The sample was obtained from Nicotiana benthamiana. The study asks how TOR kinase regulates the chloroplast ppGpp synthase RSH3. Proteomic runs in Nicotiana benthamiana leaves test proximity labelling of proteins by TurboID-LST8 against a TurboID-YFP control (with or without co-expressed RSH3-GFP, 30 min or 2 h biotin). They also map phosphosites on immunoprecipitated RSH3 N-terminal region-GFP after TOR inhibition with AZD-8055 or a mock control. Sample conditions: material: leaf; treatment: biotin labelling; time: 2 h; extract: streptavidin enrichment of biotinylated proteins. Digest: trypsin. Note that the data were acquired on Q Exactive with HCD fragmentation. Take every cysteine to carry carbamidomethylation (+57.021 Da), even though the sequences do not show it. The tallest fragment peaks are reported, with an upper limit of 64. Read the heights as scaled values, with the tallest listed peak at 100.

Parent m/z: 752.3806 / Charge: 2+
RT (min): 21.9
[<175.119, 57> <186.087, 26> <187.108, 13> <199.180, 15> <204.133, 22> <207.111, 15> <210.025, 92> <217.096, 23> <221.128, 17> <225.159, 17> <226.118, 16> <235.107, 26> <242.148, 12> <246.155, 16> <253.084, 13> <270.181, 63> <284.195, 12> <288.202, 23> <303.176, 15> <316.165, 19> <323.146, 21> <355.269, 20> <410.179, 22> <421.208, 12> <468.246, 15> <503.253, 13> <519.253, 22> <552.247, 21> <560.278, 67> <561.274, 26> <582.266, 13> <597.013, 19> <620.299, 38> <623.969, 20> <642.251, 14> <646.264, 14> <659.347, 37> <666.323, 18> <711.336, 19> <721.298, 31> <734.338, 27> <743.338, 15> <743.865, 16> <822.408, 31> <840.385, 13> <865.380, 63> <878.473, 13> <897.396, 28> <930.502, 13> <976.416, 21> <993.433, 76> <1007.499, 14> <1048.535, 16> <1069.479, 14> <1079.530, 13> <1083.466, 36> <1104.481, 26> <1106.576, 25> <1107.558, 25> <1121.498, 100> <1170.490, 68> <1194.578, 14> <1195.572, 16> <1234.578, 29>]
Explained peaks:
  175.119 y1
  303.176 y2
  519.253 y4
  620.299 y5
  865.380 y7
  993.433 y8
  1121.498 y9
  1234.578 y10
  270.181 b3
  976.416 y8-NH3
  1104.481 y9-NH3
  552.247 y9-H2O^2
  743.865 prec-NH3^2
  284.195 int. GLI
Putative IDs:
1. VGLIQQNMTSEQR: confident
PTMs: none
Molecular formula: C61H106N20O22S
Share of listed intensity explained: 33%
Cleavages seen: 8 of 12
Neutral mass: 1502.747 Da
Order not shown by the fragments: V1-L3, N7-M8, S10-E11